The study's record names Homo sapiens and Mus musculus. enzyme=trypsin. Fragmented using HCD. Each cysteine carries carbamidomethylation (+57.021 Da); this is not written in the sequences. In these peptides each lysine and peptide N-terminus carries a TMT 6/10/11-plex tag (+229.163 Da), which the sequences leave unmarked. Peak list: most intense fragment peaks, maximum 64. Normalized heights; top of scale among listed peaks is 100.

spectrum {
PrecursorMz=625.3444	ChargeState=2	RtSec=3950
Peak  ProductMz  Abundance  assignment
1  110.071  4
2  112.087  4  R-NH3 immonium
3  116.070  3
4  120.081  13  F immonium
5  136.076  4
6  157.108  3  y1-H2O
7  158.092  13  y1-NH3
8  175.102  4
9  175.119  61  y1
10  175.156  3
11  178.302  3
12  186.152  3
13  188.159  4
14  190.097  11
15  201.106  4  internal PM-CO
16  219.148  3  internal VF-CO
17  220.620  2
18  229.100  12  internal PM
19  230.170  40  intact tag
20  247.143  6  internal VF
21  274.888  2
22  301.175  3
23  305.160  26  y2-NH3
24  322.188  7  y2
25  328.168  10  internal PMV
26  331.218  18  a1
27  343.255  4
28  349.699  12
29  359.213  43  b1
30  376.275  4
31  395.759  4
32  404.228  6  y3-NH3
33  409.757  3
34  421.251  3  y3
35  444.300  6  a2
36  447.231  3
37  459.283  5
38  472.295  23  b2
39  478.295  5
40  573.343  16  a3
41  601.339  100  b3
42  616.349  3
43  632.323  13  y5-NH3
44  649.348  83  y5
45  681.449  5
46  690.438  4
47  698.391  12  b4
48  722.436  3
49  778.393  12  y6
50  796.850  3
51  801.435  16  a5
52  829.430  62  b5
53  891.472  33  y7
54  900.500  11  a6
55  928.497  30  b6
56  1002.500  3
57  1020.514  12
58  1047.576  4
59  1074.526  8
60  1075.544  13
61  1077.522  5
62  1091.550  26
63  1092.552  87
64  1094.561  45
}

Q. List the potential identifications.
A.
- ELEPMVFR	0.99

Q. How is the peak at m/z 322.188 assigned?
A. The peak at m/z 322.188 belongs to y2, i.e. the last 2 residues (FR), charge 1+.

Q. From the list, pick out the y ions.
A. y1, y2, y3, y5, y6 and y7.

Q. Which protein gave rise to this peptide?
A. Prolyl endopeptidase (Prep, Q9QUR6, Mus musculus), residues 416 to 423.